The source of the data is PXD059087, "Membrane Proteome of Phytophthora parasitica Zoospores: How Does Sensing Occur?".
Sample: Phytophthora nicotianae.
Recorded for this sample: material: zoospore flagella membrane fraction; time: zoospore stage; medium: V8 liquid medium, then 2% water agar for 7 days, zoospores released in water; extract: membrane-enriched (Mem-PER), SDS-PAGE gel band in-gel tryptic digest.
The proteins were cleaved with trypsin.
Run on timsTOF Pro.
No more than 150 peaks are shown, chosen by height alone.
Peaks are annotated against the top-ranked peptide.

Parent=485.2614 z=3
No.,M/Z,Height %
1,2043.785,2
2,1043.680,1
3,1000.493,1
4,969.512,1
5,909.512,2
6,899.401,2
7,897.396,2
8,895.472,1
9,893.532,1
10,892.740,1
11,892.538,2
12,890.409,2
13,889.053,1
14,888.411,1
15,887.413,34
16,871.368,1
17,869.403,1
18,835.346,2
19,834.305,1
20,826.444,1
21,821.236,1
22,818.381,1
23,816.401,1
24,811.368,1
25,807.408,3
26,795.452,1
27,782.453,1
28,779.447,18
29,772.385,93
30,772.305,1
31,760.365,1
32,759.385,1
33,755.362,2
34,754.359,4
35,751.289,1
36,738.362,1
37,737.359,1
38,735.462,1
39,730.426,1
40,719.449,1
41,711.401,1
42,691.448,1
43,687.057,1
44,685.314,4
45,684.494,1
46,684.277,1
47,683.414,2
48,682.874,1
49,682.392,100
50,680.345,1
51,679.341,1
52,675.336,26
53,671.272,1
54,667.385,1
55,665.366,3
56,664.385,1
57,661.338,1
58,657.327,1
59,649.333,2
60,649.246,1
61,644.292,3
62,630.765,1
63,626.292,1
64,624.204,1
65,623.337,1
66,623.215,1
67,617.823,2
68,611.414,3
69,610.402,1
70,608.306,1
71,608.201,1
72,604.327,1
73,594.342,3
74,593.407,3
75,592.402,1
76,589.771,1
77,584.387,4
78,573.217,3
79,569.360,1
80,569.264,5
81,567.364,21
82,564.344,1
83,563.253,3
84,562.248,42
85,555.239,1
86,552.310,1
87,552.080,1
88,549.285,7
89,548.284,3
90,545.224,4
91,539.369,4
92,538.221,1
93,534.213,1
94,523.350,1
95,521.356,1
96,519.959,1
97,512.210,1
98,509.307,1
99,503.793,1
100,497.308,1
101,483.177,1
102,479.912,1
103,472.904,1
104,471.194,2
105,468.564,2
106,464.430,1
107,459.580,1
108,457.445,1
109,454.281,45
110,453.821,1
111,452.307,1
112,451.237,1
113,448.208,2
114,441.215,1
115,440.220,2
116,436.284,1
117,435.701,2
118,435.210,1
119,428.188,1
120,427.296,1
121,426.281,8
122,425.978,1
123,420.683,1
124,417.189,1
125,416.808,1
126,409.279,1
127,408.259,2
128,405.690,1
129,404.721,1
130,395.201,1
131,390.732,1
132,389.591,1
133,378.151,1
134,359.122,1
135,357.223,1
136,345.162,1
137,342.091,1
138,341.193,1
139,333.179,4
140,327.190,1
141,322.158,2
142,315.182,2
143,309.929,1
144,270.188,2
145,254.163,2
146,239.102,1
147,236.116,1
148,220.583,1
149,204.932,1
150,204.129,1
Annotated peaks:
y3 +EGK 333.179
y4 +D 448.208
y5 +N 562.248
y6 +L 675.336
y7 +P 772.385
y8 +D 887.413
y9 +I 1000.493
y12(2+) +PSL 649.333
b2 +RP 254.163
b3 +S 341.193
b4 +L 454.281
b5 +I 567.364
b6 +D 682.392
b7 +P 779.447
b8 +L 892.538
b9(2+) +N 503.793
y5-NH3 545.224
y6-H2O 657.327
y8-H2O 869.403
y8-H2O(2+) 435.210
y8-NH3(2+) 435.701
y10-H2O(2+) 548.284
b6-H2O 664.385
b6-NH3 665.366
a5 539.369
int(NDE) 359.122
int(DPLN) 440.220
int(PLNDE) 569.264
y5 iso1 563.253
y8 iso1 888.411
Best candidate: RPSLIDPLNDEGK, 99%
Mods: none
Error: +3.5 ppm
Bond coverage: 10 of 12
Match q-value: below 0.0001
Observed mass: 1452.762 Da
Order not fixed by the main ion series: E11-K13